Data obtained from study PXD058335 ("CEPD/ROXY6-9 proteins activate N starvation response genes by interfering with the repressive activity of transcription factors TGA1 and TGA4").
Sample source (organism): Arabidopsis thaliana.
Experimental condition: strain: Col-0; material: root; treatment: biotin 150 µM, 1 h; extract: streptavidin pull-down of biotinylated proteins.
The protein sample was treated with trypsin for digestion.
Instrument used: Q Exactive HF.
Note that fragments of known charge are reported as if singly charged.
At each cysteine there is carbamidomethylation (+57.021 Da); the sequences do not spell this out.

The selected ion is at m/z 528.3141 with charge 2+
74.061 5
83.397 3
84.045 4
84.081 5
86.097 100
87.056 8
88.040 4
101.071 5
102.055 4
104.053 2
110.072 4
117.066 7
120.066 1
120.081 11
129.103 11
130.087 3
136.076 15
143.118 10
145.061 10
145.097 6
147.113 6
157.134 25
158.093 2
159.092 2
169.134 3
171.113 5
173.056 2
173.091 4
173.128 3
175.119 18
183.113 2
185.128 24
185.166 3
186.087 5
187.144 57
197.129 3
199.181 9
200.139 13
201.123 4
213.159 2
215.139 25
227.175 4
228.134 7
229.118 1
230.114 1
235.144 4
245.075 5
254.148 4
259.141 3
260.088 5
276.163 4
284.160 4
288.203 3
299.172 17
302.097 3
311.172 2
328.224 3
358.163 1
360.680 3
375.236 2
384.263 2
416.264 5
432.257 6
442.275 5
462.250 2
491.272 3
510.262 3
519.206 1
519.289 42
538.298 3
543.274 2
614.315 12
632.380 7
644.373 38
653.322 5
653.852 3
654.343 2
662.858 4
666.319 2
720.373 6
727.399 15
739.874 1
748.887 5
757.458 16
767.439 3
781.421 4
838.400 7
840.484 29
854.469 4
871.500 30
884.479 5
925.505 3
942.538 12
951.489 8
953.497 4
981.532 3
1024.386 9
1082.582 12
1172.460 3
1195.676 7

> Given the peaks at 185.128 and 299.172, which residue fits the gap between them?
Delta = 114.044; match: asparagine (N) (residue mass 114.043).

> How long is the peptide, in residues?
Length: 9 residues.

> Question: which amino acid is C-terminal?
That is arginine (R).

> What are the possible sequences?
1) LANIDLQIR	99%

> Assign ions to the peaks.
y1 +R 175.119
y2 +I 288.203
y3 +Q 416.264
y5 +DL 644.373
y6 +I 757.458
y7 +N 871.500
y8 +A 942.538
b2 +LA 185.128
b3 +N 299.172
y1-NH3 158.093
y7-NH3 854.469
y8-NH3 925.505
a2 157.134
imm(Q-NH3) 84.045
imm(L/I) 86.097
imm(N) 87.056
imm(D) 88.040
imm(Q) 101.071

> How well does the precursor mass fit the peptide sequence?
The calculated value is m/z 528.3140, and the resulting error is +0.1 ppm.